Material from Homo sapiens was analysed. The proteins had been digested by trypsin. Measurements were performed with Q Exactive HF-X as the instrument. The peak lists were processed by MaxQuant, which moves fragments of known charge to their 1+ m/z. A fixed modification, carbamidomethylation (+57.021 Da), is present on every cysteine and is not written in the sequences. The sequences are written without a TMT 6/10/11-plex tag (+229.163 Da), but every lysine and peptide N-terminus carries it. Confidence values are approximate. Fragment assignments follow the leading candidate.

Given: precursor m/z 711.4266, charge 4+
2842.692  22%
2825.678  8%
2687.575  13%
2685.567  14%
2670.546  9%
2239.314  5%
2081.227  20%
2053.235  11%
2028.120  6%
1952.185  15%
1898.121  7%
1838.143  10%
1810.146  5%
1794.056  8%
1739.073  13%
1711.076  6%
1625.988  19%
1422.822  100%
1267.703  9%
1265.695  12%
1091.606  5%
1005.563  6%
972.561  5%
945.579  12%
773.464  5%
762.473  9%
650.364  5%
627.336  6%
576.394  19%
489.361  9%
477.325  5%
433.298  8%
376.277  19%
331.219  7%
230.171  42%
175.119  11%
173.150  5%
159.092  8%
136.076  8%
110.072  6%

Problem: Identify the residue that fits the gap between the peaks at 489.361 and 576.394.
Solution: A residue mass of 87.032, that of serine (S), matches the observed gap of 87.033.

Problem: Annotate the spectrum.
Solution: y1 +K 376.277 | y2 +L 489.361 | y3 +S 576.394 | y4 +W 762.473 | y6 +NE 1005.563 | y12 1898.121 | b1 +T 331.219 | b4 +QEK 945.579 | b8 1625.988 | b9 +L 1739.073 | b10 +V 1838.143 | b11 +N 1952.185 | b12 +E 2081.227 | a9 1711.076 | a10 1810.146 | a12 2053.235 | precursor 2842.692 | immonium W 159.092 | intact tag 230.171

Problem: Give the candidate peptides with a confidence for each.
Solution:
#1 TQEKPPKELVNEWSLK (confident)